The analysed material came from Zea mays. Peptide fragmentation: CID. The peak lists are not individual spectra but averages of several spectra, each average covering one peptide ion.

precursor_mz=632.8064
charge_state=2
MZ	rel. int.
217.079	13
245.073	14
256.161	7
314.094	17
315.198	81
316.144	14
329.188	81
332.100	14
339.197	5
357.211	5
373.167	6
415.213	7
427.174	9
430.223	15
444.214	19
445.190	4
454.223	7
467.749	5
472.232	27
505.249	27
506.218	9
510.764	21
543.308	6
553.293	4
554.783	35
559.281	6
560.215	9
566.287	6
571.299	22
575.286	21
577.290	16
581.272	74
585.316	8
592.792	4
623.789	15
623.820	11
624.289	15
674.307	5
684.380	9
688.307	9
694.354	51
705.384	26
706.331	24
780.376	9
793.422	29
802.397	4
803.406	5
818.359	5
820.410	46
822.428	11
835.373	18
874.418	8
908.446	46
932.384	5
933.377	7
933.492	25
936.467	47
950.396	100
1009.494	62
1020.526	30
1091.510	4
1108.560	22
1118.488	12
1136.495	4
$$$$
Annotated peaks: 315.198: y3; 430.223: y4; 577.290: y5; 705.384: y6; 820.410: y7; 933.492: y8; 1020.526: y9; 510.764: y9 2+; 575.286: y10 2+; 245.073: b2; 332.100: b3; 445.190: b4; 560.215: b5; 688.307: b6; 835.373: b7; 950.396: b8; 1118.488: b10; 559.281: y5-H2O; 802.397: y7-H2O; 566.287: y10-H2O 2+; 314.094: b3-H2O; 427.174: b4-H2O; 932.384: b8-H2O; 933.377: b8-NH3; 217.079: a2; 623.789: p-H2O 2+; 624.289: p-NH3 2+; 316.144: internal SLD; 357.211: internal LDK; 506.218: internal DKFD
Leading candidate: DESLDKFDPAK
Reliability: very strong, 99%
Modifications: none | Molecular formula: C55H85N13O21 | Calculated monoisotopic mass: 1263.5983 Da | Explained intensity: 46%